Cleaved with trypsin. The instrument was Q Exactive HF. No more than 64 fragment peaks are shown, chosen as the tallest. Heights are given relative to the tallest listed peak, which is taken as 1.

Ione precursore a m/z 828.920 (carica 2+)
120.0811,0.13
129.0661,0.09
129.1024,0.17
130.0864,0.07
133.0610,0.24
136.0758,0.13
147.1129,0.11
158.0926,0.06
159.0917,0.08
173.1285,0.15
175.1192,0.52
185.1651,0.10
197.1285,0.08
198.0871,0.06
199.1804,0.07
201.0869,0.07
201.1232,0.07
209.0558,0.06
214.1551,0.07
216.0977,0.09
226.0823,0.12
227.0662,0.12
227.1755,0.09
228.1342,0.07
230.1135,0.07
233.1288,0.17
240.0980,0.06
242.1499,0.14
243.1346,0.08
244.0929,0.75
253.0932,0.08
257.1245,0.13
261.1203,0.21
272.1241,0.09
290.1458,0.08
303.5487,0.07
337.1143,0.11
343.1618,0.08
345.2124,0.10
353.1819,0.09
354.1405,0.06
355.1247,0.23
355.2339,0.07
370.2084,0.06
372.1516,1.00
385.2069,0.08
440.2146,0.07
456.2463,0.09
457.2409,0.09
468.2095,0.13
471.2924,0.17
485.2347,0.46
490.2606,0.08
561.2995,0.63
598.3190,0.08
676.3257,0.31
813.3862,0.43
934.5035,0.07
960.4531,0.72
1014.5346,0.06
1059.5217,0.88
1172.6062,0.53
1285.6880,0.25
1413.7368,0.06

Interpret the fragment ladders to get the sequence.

Precursor at m/z 828.920 and 2+, hence neutral mass 1655.825 Da.

Reading the y ions from the C-terminus, with water plus a proton (19.018) as the start:
y1 175.1192: +156.1014 = R
y2 290.1458: +115.0266 = D
y4 490.2606: +200.1148 = a mass that would fit L/I + S, or T + V
y5 561.2995: +71.0389 = A
y6 676.3257: +115.0262 = D
y7 813.3862: +137.0605 = H
y8 960.4531: +147.0669 = F
y9 1059.5217: +99.0686 = V
y10 1172.6062: +113.0845 = L/I
y11 1285.6880: +113.0818 = L/I
y12 1413.7368: +128.0488 = Q
What is left from the last y ion to MH+: 243.10 = a mass that would fit D + Q, or E + N, or G + W

b ladder as read from the N-terminus, with a proton (1.007) as the base:
b2 244.0929: +243.0856 = a mass that would fit D + Q, or E + N, or G + W
b3 372.1516: +128.0587 = Q
b4 485.2347: +113.0831 = L/I
b5 598.3190: +113.0843 = L/I

These singly charged ions give only part of the sequence: [gap 243.0856]QLLVFHDA[gap 200.1148]DR. L = Leu or Ile.

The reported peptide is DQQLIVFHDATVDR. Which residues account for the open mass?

DQ weighs 243.086, for the gap of 243.0856.
TV weighs 200.116, for the gap of 200.1148.
Total: 1655.827 Da calculated, 1655.825 Da from the precursor.

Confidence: high, 99%
Fragment matches: [(120.0811, "F immonium"), (158.0926, "y1-NH3"), (173.1285, "int TV-CO"), (175.1192, "y1"), (199.1804, "int LI-CO"), (201.1232, "int TV"), (214.1551, "int QL-CO"), (216.0977, "a2"), (226.0823, "b2-H2O"), (227.0662, "b2-NH3"), (227.1755, "int LI"), (242.1499, "int QL"), (244.0929, "b2"), (253.0932, "int HD"), (257.1245, "int QQ"), (290.1458, "y2"), (354.1405, "b3-H2O"), (355.1247, "b3-NH3"), (355.2339, "int QLI"), (370.2084, "int QQL"), (372.1516, "b3"), (457.2409, "a4"), (468.2095, "b4-NH3"), (485.2347, "b4"), (490.2606, "y4"), (561.2995, "y5"), (598.3190, "b5"), (676.3257, "y6"), (813.3862, "y7"), (960.4531, "y8"), (1059.5217, "y9"), (1172.6062, "y10"), (1285.6880, "y11"), (1413.7368, "y12")]